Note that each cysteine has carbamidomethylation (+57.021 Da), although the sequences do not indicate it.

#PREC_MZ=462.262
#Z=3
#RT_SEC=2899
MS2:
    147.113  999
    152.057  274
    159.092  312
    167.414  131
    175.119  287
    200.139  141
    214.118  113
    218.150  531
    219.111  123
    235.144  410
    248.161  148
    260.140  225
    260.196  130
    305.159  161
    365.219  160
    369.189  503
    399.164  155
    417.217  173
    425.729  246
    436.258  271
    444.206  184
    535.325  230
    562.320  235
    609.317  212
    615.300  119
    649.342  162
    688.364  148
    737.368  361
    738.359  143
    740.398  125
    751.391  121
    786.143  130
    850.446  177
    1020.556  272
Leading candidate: SHRVEQLVAFAK
Est. probability: 99%
Other possibilities: -
PTMs: none
Molecular formula: C62H101N19O17
Theoretical neutral mass: 1383.7623 Da
Share of listed intensity explained: 56%
Bonds covered: 7 of 11
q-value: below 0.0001
Protein: Fe-S oxidoreductase FAD/FMN-containing dehydrogenase oxidoreductase protein (Rmet_0367, Q1LRH3)
Organism: Cupriavidus metallidurans
Annotation: y(1) (147.113), y(2)-H2O (200.139), y(2) (218.150), AF internal (219.111), b(5) 2+ (305.159), y(3) (365.219), b(6) 2+ (369.189), b(7)-NH3 2+ (417.217), b(7) 2+ (425.729), y(4) (436.258), y(5) (535.325), b(5) (609.317), b(6) (737.368), b(7) (850.446), b(9) (1020.556)

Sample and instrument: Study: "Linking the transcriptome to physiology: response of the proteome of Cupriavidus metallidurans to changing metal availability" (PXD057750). Organism of origin: Cupriavidus metallidurans CH34. The proteins were cleaved with trypsin. Instrument = Orbitrap Exploris 480; fragmentation = HCD.